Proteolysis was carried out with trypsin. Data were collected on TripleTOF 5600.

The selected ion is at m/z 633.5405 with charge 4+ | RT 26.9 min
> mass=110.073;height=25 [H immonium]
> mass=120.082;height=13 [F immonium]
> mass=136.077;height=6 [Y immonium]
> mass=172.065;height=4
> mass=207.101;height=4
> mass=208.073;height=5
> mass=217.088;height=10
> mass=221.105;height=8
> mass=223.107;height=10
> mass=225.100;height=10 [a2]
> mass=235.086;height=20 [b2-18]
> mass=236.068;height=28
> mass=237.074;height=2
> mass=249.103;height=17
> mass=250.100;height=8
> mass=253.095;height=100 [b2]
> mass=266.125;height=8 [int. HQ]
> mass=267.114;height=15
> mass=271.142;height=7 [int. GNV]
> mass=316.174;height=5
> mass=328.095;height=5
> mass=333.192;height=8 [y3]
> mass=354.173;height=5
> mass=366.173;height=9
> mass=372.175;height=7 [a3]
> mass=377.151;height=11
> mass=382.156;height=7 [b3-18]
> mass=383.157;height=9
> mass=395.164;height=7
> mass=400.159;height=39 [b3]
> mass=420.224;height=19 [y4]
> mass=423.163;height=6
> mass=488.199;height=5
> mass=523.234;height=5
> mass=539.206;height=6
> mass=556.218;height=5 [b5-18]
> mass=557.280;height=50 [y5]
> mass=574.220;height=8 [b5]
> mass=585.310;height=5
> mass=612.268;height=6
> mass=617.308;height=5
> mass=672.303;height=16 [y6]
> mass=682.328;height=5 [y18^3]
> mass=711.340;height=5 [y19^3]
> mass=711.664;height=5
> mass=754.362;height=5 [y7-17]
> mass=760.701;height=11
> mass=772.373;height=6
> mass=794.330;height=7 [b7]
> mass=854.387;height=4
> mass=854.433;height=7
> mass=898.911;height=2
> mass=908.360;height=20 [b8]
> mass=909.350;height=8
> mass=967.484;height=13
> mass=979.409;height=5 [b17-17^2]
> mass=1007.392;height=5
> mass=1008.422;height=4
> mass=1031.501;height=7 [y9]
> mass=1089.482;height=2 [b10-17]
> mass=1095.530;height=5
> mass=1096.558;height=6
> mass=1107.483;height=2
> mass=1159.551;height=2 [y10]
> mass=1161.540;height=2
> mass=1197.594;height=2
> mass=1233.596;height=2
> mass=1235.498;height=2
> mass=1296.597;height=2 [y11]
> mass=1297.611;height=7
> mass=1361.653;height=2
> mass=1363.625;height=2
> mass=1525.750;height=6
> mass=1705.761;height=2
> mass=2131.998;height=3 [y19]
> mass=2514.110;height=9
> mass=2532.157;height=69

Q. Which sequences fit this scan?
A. DHFSSYGNVVEHQIM(+15.99)VDHSTGR
Probability: 0.99

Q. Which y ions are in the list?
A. y3, y4, y5, y6, y9, y10, y11, y18 and y19.

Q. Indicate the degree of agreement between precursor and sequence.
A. The theoretical value, m/z 633.5397, yields a relative error of +1.3 ppm.